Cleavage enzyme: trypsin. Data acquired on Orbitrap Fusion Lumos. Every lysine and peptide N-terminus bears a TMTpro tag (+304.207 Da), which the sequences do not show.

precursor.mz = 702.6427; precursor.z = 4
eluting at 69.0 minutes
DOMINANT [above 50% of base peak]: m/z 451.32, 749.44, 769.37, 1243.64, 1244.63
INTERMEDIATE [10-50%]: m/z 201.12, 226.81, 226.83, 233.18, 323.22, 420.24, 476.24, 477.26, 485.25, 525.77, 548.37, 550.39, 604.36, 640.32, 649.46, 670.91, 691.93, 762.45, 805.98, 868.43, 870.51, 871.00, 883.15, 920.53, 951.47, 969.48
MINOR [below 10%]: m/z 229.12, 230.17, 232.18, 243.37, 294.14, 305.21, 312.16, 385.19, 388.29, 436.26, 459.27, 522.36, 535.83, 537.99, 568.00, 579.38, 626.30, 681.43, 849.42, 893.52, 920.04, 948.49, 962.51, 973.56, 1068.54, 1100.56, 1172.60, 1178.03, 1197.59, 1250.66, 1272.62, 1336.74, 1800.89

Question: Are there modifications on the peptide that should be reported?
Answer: Yes, the peptide carries deamidation on N10.

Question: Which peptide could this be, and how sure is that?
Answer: DGYEVTVEIN[Deamidated]GKDEVVK (0.99)

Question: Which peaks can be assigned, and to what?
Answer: 769.37 b4+, 749.44 y8++, 451.32 y1+, 805.98 y9++, 640.32 b3+, 868.43 b5+, 550.39 y2+, 951.47 b6-H2O+, 691.93 y7++, 870.51 y10++, 969.48 b6+, 201.12 int. VT, 649.46 y3+, 420.24 b1+, 477.26 b2+, 305.21 whole tag, 1197.59 b8+, 920.04 y11++, 893.52 y5+, 1068.54 b7+, 229.12 int. EV